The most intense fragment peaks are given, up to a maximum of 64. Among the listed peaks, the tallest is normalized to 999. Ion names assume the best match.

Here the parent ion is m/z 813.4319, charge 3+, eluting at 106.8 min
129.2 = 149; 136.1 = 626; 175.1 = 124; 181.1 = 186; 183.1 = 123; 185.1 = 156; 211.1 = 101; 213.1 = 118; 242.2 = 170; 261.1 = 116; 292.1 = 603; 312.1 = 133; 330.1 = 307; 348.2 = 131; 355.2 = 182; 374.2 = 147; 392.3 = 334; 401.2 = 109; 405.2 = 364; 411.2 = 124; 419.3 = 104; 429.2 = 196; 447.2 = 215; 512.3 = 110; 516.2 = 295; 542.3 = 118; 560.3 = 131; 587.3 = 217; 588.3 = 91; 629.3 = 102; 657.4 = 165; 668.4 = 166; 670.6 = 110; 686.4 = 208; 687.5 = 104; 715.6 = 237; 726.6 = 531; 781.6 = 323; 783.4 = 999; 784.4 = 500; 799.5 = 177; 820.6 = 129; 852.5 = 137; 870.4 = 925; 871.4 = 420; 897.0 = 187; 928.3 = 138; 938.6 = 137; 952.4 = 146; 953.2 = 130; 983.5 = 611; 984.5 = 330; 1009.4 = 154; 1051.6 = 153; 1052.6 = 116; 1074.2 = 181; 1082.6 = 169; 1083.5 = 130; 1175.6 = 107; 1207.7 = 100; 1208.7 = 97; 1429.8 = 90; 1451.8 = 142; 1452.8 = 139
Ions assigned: {"136.1": "immonium Y", "175.1": "y1", "312.1": "b3-H2O", "330.1": "b3", "392.3": "y7(2+)", "401.2": "y3-H2O or a4", "411.2": "b4-H2O", "419.3": "y3", "429.2": "b4", "516.2": "y4", "542.3": "b5", "587.3": "y5", "588.3": "y5 iso1", "668.4": "y6-H2O or b7-H2O", "686.4": "y6 or b7", "715.6": "y13(2+)", "783.4": "y7", "784.4": "y7 iso1", "799.5": "b8", "820.6": "y15(2+)", "852.5": "y8-H2O", "870.4": "y8", "871.4": "y8 iso1", "983.5": "y9", "984.5": "y9 iso1", "1009.4": "b10", "1082.6": "y10", "1083.5": "y10 iso1", "1175.6": "b12-H2O", "1429.8": "y13"}
ID: EEAVLGSIPLPSYVISPVAPEDR (99%)
Formula: C110H176N26O36 | Monoisotopic mass: 2437.2741 Da | Mass error: -0.1 ppm | Explained intensity: 58% | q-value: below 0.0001 | Protein: Pleckstrin homology domain-containing family A member 7 (Plekha7, Q3UIL6) | Observed mass: 2437.274 Da

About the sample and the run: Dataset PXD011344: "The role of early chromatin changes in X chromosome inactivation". Species sampled: Mus musculus. Experimental condition: strain: TX1072 female embryonic stem cell line or derived clone; material: embryonic stem cell nuclear extract; extract: anti-FLAG immunoprecipitation, on-bead digest. enzyme=trypsin. Acquired on Orbitrap Fusion with HCD. Fragments were measured at unit resolution, so match them within 0.5 m/z.